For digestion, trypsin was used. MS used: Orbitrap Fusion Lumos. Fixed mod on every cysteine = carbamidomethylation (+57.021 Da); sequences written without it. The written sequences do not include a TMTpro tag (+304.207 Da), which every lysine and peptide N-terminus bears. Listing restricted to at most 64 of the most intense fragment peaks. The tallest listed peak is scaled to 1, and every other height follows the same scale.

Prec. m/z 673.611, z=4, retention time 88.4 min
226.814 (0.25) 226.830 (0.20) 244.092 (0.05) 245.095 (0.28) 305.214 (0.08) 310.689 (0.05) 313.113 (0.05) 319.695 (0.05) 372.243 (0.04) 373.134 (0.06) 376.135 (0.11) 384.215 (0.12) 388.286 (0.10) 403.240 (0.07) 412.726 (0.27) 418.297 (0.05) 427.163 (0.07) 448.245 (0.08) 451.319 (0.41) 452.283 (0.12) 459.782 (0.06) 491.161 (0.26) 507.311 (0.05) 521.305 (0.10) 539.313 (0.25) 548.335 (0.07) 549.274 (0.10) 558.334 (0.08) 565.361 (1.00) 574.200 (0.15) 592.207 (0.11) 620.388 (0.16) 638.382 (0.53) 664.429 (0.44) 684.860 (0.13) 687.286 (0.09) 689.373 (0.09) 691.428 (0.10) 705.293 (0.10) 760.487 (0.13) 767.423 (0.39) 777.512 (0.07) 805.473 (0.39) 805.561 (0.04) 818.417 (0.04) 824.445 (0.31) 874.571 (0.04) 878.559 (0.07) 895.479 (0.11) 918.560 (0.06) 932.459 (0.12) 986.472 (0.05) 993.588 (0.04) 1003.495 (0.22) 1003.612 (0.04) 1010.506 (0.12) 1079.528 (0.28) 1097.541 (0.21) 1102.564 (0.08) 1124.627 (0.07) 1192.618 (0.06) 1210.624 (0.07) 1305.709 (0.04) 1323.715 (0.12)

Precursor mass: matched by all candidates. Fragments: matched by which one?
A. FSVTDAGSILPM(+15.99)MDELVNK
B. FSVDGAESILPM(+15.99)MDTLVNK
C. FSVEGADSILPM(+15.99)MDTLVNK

Choice C (FSVEGADSILPM(+15.99)MDTLVNK).

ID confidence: 0.90
Alternatives: FSVEGADSILPMM(+15.99)DTLVNK 0.05
Peak assignments, assuming the first:
ion	m/z
GAD internal	244.092
PM(+15.99) internal	245.095
whole tag	305.214
EGAD internal	373.134
PM(+15.99)M internal	376.135
y(1)	451.319
b(1)	452.283
PM(+15.99)MD internal	491.161
b(2)-18	521.305
b(2)	539.313
y(2)-17	548.335
y(2)	565.361
PM(+15.99)MDT internal	592.207
b(3)	638.382
y(3)	664.429
y(9)(2+)	684.860
PM(+15.99)MDTL internal	705.293
y(4)-17	760.487
b(4)	767.423
y(4)	777.512
b(5)	824.445
y(5)	878.559
b(6)	895.479
y(6)	993.588
b(7)	1010.506
b(8)-18	1079.528
b(8)	1097.541
y(7)	1124.627
b(9)-18	1192.618
b(9)	1210.624
b(10)-18	1305.709
b(10)	1323.715
Likely co-fragmented peptide: TTLANIVANEMGVNLR, 3+, precursor 674.04. Ions: b(2) 507.311, y(5) 558.334, b(3) 620.388, y(6) 689.373, b(4) 691.428, b(5) 805.473, y(7) 818.417, b(6) 918.560, y(8) 932.459, y(9) 1003.495, y(10) 1102.564